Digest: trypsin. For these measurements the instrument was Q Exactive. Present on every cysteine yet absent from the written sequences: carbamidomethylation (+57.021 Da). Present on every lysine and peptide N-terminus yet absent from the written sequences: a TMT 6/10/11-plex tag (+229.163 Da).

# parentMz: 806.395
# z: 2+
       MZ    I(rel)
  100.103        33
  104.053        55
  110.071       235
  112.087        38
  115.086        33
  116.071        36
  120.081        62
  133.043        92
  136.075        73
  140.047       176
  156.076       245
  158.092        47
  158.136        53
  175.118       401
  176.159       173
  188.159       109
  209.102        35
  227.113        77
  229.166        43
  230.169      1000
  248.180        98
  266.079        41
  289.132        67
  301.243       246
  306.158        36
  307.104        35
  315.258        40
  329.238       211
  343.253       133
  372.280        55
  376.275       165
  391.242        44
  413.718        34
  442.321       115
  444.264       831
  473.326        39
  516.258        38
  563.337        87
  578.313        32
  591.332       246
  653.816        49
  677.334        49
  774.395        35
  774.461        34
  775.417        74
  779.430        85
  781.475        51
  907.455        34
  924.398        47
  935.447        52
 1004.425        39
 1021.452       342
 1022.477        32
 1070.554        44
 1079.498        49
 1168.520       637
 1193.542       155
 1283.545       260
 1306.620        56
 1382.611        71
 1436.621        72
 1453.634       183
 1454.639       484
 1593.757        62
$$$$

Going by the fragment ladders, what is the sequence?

For precursor m/z 806.395 and charge 2+: neutral mass 1610.775 Da.

y series, read from the C-terminus, starting from water plus a proton (19.018):
y1 175.118: +156.100 = R
y2 306.158: +131.040 = M
y 677.334: +371.176 = a gap (residues unknown)
y 924.398: +247.064 = a gap that fits C(+57.02) + S (order open)
y 1021.452: +97.054 = P
y 1168.520: +147.068 = F
y 1283.545: +115.025 = D
Mass difference, last y ion to MH+: 328.24 = V with the terminal +229.16

From a start of one proton (1.007), the b ions read from the N-terminal end:
b1 329.238: +328.231 = V with the terminal +229.16
b2 444.264: +115.026 = D
b3 591.332: +147.068 = F
b5 775.417: +184.085 = a gap that fits P + S (order open)
b6 935.447: +160.030 = C(+57.02)
b7 1022.477: +87.030 = S
b8 1079.498: +57.021 = G
b9 1193.542: +114.044 = N
b10 1306.620: +113.078 = L/I
Delta mass, final b ion to full peptide (MH+ minus water): 287.15 = a gap that fits M + R (order open)

Given the precursor mass, the b ion at 775.417 and the y ion at 924.398 break bonds that are 87.03 apart: S

The spectrum matches VDFPSCSGNLMR, whose calculated mass is 1610.775 Da. The masses do not tell L from I, so that choice is not read from the ladders.

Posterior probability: 99%
Peak annotations: y1 175.118, y2 306.158, y6 677.334, y8 924.398, y9 1021.452, y10 1168.520, y11 1283.545, b1 329.238, b2 444.264, b3 591.332, b5 775.417, b6 935.447, b7 1022.477, b8 1079.498, b9 1193.542, b10 1306.620, y1-NH3 158.092, y2-NH3 289.132, y4-NH3 516.258, y9-NH3 1004.425, a1 301.243, a3 563.337, a6 907.455, imm. M 104.053, imm. R-NH3 112.087, imm. F 120.081, imm. C(cam) 133.043, cleaved tag 230.169